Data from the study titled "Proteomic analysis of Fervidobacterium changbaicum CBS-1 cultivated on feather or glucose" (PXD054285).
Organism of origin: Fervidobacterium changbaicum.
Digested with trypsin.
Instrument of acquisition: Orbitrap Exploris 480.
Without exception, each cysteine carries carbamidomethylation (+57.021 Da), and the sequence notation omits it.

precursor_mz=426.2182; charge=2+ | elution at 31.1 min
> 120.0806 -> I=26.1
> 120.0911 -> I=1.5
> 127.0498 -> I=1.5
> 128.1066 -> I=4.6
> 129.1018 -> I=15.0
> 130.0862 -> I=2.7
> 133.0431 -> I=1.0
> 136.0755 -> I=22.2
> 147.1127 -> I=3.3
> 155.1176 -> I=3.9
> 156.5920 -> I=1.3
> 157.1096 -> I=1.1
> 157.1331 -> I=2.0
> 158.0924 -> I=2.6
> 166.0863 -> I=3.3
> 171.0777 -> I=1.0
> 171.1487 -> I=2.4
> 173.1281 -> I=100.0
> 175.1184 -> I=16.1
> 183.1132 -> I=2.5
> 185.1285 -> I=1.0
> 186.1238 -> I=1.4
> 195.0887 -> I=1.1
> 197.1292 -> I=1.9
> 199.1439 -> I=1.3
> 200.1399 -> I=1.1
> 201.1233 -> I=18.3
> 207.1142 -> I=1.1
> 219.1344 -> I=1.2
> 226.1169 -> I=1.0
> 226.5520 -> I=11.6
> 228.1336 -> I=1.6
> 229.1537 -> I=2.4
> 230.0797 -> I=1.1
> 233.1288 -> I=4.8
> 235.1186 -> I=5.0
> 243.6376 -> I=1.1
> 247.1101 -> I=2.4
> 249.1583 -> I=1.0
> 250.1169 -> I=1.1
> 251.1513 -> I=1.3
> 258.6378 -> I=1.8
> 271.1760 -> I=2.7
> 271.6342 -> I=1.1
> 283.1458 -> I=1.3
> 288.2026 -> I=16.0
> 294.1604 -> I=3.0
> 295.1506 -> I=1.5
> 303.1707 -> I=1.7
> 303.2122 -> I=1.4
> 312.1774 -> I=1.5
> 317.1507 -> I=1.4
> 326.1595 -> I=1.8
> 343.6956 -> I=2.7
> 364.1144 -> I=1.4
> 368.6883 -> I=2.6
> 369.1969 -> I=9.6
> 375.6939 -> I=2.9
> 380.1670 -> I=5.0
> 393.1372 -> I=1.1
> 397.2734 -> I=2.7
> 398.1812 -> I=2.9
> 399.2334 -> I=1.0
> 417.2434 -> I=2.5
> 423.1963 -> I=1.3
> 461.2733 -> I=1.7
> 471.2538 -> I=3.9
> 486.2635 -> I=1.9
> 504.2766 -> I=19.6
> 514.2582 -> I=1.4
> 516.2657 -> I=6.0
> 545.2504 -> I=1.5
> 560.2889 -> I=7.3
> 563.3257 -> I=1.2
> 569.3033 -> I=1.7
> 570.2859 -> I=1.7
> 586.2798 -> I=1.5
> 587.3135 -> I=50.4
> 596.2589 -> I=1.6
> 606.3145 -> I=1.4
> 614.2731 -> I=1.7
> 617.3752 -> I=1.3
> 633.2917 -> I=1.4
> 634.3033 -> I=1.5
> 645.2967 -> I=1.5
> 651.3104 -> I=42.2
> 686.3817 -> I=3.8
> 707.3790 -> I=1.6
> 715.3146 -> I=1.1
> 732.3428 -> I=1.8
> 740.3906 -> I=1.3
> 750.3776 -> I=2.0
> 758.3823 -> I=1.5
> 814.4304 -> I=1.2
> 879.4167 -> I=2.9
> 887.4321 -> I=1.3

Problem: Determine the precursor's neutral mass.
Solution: 850.422 Da, found by subtracting 1.00728 from the m/z and multiplying the difference by 2.

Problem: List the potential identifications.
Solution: TVM[Oxidation]SEIR
Reliability: secure
Other contenders: none found

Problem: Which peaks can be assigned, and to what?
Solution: y1-H2O+ = 157.1096, y1-NH3+ = 158.0924, a2+ = 173.1281, y1+ = 175.1184, b2-H2O+ = 183.1132, b2+ = 201.1233, y4-H2O++ = 243.6376, int VM[Oxidation] = 247.1101, y2-NH3+ = 271.1760, y2+ = 288.2026, y5-CH4SO++ = 294.1604, y5-H2O++ = 317.1507, y5++ = 326.1595, y6-CH4SO++ = 343.6956, int M[Oxidation]SE = 364.1144, y6++ = 375.6939, y3-H2O+ = 399.2334, y3+ = 417.2434, y4-H2O+ = 486.2635, y4+ = 504.2766, y5-CH4SO+ = 587.3135, y5+ = 651.3104, y6-CH4SO+ = 686.3817, y6+ = 750.3776